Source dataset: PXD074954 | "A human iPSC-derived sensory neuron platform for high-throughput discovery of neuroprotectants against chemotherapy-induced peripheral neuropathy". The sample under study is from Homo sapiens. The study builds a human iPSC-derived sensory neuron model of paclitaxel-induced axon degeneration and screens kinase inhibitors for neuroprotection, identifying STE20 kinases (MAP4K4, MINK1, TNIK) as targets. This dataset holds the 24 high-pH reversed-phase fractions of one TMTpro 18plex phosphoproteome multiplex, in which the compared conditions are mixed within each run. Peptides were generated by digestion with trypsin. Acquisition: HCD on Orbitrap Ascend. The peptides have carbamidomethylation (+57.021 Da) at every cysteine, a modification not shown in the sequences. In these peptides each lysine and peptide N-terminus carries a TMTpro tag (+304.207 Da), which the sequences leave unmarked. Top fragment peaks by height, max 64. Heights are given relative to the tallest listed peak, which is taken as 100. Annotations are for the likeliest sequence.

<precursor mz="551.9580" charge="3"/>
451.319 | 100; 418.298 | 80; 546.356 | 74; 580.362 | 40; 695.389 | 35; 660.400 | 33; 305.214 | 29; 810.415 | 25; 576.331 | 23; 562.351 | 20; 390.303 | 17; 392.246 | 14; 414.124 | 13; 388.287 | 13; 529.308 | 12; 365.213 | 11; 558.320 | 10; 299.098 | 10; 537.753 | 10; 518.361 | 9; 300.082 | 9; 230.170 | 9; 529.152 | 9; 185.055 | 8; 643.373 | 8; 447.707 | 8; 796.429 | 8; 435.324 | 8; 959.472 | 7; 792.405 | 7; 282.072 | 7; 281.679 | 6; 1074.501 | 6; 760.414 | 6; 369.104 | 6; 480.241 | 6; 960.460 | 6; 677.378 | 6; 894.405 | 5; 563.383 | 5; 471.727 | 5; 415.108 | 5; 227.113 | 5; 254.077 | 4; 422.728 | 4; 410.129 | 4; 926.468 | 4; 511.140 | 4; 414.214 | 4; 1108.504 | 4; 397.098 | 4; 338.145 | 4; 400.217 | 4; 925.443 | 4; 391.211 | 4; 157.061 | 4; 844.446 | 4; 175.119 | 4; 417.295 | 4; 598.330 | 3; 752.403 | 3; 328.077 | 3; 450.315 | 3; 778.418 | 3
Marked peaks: y1 +K at 451.319; y2 +E at 580.362; y3 +D at 695.389; y4 +D at 810.415; y5 +D at 925.443; y7 +NS[-18.0106] at 1108.504; b1 +L at 418.298; b2 +Q at 546.356; b3 +N at 660.400; b5 +S[-18.0106]D at 844.446; b6 +D at 959.472; b7 +D at 1074.501; y2-H2O at 562.351; y2-H2O²⁺ at 281.679; y3-H2O at 677.378; y4-H2O at 792.405; b3-NH3 at 643.373; a1 at 390.303; a2 at 518.361; internal S[-18.0106]D-CO at 157.061; internal S[-18.0106]D at 185.055; internal S[-18.0106]DD-H2O at 282.072; internal NS[-18.0106]D at 299.098; internal S[-18.0106]DD at 300.082; internal NS[-18.0106]DD at 414.124; internal S[-18.0106]DDD at 415.108; intact tag at 305.214
Call: LQNS[-18.0106]DDDEK - probable
Mods: dehydration on S4
Mass error: +1.1 ppm
Protein match: RNA polymerase-associated protein LEO1 (LEO1, Q8WVC0)
Residues: 176-184
Species: Homo sapiens
Order not fixed by the main ion series: none